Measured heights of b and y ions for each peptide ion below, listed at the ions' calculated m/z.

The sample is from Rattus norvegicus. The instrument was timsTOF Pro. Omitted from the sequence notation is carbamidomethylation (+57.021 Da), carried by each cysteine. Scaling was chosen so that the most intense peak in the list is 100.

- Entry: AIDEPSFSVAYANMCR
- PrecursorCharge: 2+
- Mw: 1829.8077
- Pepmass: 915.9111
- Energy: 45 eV
300.155|93 b(3)
429.198|79 b(4)
466.190|61 y(3)
580.233|83 y(4)
613.283|100 b(6)
651.270|65 y(5)
760.351|55 b(7)
814.333|32 y(6)
885.371|64 y(7)
984.439|70 y(8)
1071.471|11 y(9)
1218.539|75 y(10)
1305.571|27 y(11)
1402.624|89 y(12)
//

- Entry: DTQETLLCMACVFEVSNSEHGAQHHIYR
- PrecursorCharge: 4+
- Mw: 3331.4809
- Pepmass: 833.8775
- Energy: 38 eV
491.254|64 y(8)^2+
559.784|95 y(9)^2+
575.231|72 b(5)
688.315|16 b(6)
801.399|55 b(7)
817.893|88 y(14)^2+
882.414|91 y(15)^2+
955.948|100 y(16)^2+
981.501|26 y(8)
1005.482|74 y(17)^2+
1085.498|72 y(18)^2+
1121.016|52 y(19)^2+
1323.094|93 y(22)^2+
//

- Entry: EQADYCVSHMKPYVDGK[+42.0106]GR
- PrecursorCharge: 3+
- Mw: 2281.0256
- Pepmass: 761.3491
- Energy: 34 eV
329.146|47 b(3)
459.267|38 y(4)
467.243|74 y(8)^2+
531.291|45 y(9)^2+
574.294|47 y(5)
596.811|56 y(10)^2+
665.340|53 y(11)^2+
673.363|25 y(6)
708.856|63 y(12)^2+
758.390|74 y(13)^2+
836.426|60 y(7)
838.406|40 y(14)^2+
866.335|49 b(7)
919.937|100 y(15)^2+
933.479|16 y(8)
977.451|44 y(16)^2+
1012.969|27 y(17)^2+
1192.614|35 y(10)
1221.466|44 b(10)
//

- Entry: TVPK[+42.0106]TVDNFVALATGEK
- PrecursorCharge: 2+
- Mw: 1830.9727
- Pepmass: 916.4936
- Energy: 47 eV
276.155|54 y(2)
434.225|88 y(4)
468.282|100 b(4)
505.262|52 y(5)
618.346|29 y(6)
689.383|32 y(7)
788.451|35 y(8)
897.468|39 b(8)
935.520|38 y(9)
1044.536|41 b(9)
1049.563|29 y(10)
1164.589|14 y(11)
1263.658|33 y(12)
1364.706|53 y(13)
1631.864|16 y(15)
//

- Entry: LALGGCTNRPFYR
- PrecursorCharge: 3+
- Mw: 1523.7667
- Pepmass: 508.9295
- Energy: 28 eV
298.213|19 b(3)
485.251|29 y(3)
557.267|29 y(8)^2+
582.303|8 y(4)
585.777|41 y(9)^2+
614.288|100 y(10)^2+
670.830|49 y(11)^2+
675.835|14 b(12)^2+
706.349|52 y(12)^2+
//